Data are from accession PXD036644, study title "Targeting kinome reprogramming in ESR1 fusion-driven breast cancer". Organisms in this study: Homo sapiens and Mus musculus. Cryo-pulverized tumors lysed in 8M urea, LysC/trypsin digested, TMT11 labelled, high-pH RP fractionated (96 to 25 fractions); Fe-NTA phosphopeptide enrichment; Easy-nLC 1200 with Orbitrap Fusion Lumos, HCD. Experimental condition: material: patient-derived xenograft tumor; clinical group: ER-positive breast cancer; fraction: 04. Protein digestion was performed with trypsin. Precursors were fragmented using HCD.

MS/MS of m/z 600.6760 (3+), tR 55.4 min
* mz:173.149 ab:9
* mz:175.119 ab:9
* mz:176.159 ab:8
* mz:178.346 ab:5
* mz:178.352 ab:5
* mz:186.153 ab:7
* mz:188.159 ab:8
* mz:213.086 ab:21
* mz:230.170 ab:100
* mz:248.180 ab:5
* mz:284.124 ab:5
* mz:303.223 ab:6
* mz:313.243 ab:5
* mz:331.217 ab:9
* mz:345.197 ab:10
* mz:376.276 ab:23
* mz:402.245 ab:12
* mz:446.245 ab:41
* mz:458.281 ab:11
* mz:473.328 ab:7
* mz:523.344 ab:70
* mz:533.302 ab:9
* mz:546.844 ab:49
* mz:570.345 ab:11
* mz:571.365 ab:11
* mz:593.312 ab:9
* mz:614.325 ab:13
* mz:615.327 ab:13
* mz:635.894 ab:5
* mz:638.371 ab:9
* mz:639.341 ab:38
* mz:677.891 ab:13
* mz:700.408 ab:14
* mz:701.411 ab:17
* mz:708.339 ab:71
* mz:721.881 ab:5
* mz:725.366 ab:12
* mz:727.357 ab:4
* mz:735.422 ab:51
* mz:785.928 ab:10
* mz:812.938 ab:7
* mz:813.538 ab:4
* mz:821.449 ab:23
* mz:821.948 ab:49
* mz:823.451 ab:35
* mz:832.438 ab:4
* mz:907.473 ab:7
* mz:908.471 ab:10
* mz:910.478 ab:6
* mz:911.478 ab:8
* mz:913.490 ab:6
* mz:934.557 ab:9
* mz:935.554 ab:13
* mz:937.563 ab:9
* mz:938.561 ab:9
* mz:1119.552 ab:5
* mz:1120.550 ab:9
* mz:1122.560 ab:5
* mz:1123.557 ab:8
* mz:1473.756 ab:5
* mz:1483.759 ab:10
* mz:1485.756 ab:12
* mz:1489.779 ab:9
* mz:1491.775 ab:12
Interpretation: [+229.1629]-TDFDK[+229.1629]PDFK[+229.1629]
Match confidence: secure
Modifications: a TMT 6/10/11-plex tag on the N-terminus, a TMT 6/10/11-plex tag on K5 and a TMT 6/10/11-plex tag on K9
Elemental formula: C75[13C]12H133N14[15N]3O23
Theoretical neutral mass: 1799.0074 Da
Precursor mass error: -0.7 ppm
Share of listed intensity explained: 50%
Backbone bonds with an ion: 8 of 8
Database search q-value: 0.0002
Stretches of unproven order: none
Explained peaks: y1 (376.276), y2 (523.344), y3 (638.371), y4 (735.422), y5 2+ (546.844), y7 2+ (677.891), b1 (331.217), b2 (446.245), b3 (593.312), b4 (708.339), b5 2+ (533.302), b7 2+ (639.341), a1 (303.223), int DK[+229.1629]P (570.345), whole tag (230.170)